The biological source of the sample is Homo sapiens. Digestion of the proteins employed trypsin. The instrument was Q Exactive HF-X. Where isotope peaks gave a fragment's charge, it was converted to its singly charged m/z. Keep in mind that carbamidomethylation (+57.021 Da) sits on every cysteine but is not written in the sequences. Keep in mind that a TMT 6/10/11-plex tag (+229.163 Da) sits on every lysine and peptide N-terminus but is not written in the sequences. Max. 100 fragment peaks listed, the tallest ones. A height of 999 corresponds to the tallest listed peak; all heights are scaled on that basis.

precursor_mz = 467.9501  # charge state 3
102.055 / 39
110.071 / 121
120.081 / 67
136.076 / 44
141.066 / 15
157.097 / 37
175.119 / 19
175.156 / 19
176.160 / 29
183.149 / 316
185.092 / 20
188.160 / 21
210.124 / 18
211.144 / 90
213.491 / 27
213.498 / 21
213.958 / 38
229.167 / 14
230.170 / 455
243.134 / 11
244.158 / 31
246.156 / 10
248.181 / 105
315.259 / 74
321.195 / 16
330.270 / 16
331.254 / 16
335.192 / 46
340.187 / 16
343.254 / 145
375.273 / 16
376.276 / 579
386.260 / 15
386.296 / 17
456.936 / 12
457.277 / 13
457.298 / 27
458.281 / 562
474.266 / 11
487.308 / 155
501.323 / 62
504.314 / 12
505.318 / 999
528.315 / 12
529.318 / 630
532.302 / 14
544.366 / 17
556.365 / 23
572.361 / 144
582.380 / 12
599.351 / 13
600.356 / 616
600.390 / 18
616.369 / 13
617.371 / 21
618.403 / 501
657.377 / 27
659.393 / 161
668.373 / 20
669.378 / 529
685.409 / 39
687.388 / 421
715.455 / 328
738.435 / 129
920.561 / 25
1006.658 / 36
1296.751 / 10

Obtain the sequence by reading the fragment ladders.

The precursor appears at m/z 467.9501 with charge 3+; its neutral mass is 1400.828 Da.

y-ion series, C-terminus onward, starting at 19.018 (water plus a proton):
y1 376.276: +357.258 = K(+229.16)
y2 505.318: +129.042 = E
y3 618.403: +113.085 = L/I
y4 715.455: +97.052 = P
The last y ion falls 686.38 short of MH+, which corresponds to a gap (residues unknown)

Start at 1.007 (a proton) and follow the b series from the N-terminus:
b1 343.254: +342.247 = L/I with the terminal +229.16
b2 458.281: +115.027 = D
b3 529.318: +71.037 = A
b4 600.356: +71.038 = A
b5 687.388: +87.032 = S

Assigned peptide IDAASPLEK, theoretical mass 1400.828 Da. These steps cannot tell L from I.

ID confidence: near certain, 99%
Fragment annotation:
imm E: 102.055
int(SP-CO): 157.097
int(PL-CO): 183.149
int(SP): 185.092
int(PL): 211.144
cleaved tag: 230.170
int(LE): 243.134
y2-H2O++: 244.158
a1: 315.259
int(PLE): 340.187
b1: 343.254
y1: 376.276
b2: 458.281
y2-H2O: 487.308
a3: 501.323
y2: 505.318
b3: 529.318
a4: 572.361
b4: 600.356
y3-H2O: 600.390
y3: 618.403
a5: 659.393
b5-H2O: 669.378
b5: 687.388
y4: 715.455